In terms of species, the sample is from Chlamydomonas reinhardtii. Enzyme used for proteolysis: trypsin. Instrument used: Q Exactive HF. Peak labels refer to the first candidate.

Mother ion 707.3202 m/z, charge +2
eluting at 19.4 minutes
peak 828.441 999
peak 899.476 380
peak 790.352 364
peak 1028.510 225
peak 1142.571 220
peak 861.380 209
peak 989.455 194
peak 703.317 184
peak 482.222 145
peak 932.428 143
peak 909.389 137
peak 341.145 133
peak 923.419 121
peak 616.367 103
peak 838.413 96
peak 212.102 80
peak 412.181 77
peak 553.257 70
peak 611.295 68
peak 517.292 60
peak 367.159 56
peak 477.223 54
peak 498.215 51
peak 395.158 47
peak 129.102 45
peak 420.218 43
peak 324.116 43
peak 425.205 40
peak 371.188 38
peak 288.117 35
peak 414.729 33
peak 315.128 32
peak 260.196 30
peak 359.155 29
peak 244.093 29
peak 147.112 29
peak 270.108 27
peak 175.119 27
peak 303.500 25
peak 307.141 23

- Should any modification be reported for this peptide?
  Yes, the peptide has cyclisation to pyroglutamate on the N-terminus and carbamidomethylation on C12.

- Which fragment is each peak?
  y(1) = 175.119; b(4) = 425.205; y(4) = 477.223; b(5) = 482.222; b(6) = 553.257; y(6) = 703.317; y(7) = 790.352; y(8) = 861.380; y(9) = 932.428; y(10) = 989.455

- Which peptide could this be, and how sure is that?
  (-17.03)-QLEAGAASPEAC(+57.02)AR
Confidence: 90%

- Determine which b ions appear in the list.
  b4, b5 and b6.

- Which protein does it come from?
  Uncharacterized protein (CHLRE_09g395880v5, A0A2K3DEJ5), residues 612 to 625.

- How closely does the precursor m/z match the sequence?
  Calculated m/z 707.3250 implies an error of -6.8 ppm.

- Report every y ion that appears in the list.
  y1, y4, y6, y7, y8, y9 and y10.